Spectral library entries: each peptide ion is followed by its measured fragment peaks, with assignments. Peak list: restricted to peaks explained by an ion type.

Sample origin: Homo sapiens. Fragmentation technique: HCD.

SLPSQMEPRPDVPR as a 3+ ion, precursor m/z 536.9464
  157.098;24 <int PS-CO>
  173.129;414 <a2>
  175.120;24 <y1>
  185.093;27 <int PS>
  201.124;123 <b2>
  255.146;13 <y2-NH3>
  272.173;63 <y2>
  295.141;13 <int PSQ-H2O>
  313.152;23 <int PSQ>
  371.241;103 <y3>
  418.742;235 <y7^2>
  470.240;999 <y12^3>
  483.264;17 <y8^2>
  548.785;72 <y9^2>
  573.237;55 <int PSQME>
  583.325;20 <y5>
  604.303;15 <y10-NH3^2>
  612.814;117 <y10^2>
  647.329;23 <y11-H2O^2>
  647.822;10 <y11-NH3^2>
  656.330;256 <y11^2>
  695.853;19 <y12-H2O^2>
  696.353;22 <y12-H2O^2 isotope>
  704.856;973 <y12^2>
Confidence in the match: very high

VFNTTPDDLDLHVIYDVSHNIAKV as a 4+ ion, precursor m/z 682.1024
  219.149;999 <a2>
  246.181;218 <y2>
  247.144;365 <b2>
  317.219;136 <y3>
  328.114;127 <int PDD>
  361.187;146 <b3>
  434.255;101 <y8^2>
  545.272;113 <b5-H2O>
  556.225;247 <int PDDLD>
  629.841;103 <y11^2>
  721.706;578 <y19^3>
  747.905;107 <y13^2>
  755.391;172 <y20^3>
  804.442;124 <y14^2>
  976.007;165 <y17^2>
  982.533;150 <y9>
  1033.532;175 <y18^2>
  1082.055;793 <y19^2>
  1145.603;386 <y10>
  1258.684;324 <y11>
  1357.745;150 <y12>
  1494.785;111 <y13>
Confidence in the match: very high